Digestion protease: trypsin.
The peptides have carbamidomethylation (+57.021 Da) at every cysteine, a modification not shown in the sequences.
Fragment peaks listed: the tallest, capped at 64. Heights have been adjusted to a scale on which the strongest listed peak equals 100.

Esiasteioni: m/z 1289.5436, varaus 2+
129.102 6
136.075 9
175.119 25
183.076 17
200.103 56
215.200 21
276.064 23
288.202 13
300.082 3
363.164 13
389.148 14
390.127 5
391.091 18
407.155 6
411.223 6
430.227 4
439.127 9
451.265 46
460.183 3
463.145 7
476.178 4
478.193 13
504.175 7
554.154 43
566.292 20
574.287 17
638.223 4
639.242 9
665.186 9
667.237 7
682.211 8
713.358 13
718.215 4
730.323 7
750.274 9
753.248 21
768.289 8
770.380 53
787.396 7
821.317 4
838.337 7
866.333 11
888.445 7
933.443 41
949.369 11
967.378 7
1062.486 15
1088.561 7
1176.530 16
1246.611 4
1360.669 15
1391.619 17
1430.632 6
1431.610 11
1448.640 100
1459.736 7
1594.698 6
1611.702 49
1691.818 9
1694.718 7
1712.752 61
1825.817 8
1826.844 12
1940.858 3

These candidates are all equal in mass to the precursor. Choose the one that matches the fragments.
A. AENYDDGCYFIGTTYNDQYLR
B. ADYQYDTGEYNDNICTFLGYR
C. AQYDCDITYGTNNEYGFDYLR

C, i.e. AQYDCDITYGTNNEYGFDYLR.

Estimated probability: 0.99
What each peak is: [(136.08, "immonium Y"), (175.12, "y1"), (183.08, "b2-NH3"), (200.10, "b2"), (276.06, "internal-DC"), (288.20, "y2"), (363.16, "b3"), (389.15, "internal-CDI"), (391.09, "internal-DCD"), (407.16, "internal-QYD"), (439.13, "internal-YDC"), (451.27, "y3"), (460.18, "b4-H2O"), (478.19, "b4"), (504.18, "internal-DCDI"), (554.15, "internal-YDCD"), (566.29, "y4"), (638.22, "b5"), (713.36, "y5"), (753.25, "b6"), (770.38, "y6"), (838.34, "a7"), (866.33, "b7"), (933.44, "y7"), (949.37, "b8-H2O"), (967.38, "b8"), (1062.49, "y8"), (1176.53, "y9"), (1391.62, "y11"), (1430.63, "y12-H2O"), (1431.61, "y12-NH3"), (1448.64, "y12"), (1611.70, "y13"), (1712.75, "y14"), (1940.86, "y16")]